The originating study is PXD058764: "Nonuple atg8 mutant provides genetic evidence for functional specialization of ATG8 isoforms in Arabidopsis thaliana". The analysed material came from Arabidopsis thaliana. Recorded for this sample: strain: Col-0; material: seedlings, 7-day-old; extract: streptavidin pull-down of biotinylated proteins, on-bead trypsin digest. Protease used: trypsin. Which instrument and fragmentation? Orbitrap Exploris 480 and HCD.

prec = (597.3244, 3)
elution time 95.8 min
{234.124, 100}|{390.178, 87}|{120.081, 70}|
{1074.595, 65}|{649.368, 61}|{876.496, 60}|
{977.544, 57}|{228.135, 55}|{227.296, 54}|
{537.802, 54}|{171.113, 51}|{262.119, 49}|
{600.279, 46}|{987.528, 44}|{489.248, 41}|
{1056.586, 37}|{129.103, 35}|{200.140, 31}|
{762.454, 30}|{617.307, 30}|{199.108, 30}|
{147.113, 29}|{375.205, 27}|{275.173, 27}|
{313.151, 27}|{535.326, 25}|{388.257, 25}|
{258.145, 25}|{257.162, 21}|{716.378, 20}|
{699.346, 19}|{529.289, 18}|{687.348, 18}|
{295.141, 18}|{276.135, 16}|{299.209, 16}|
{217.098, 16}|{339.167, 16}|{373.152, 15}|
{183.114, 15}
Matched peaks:
y1	147.113
y2	275.173
y3	388.257
y4	535.326
y5	649.368
y6	762.454
y7	876.496
y8	977.544
y9	1074.595
y9²⁺	537.802
b2	262.119
b3	390.178
b4	489.248
b6	617.307
b7	716.378
y1-H2O	129.103
y2-H2O	257.162
y2-NH3	258.145
y9-H2O	1056.586
y9-NH3²⁺	529.289
b3-NH3	373.152
b6-NH3	600.279
b7-NH3	699.346
a2	234.124
VA internal	171.113
PT internal	199.108
QV-CO internal	200.140
QV internal	228.135
FQ internal	276.135
PTN-H2O internal	295.141
PTN internal	313.151
FQV internal	375.205
PTNINF internal	687.348
immonium F	120.081
Leading candidate: NFQVAGVPTNINFLQK, 99%
PTMs: none
Molecular formula: C82H128N22O23
Calculated mass: 1788.9523 Da
Precursor error: -0.5 ppm
Explained intensity: 89%
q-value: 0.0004
Neutral mass: 1788.951 Da
Specificity: one end was not made by the enzyme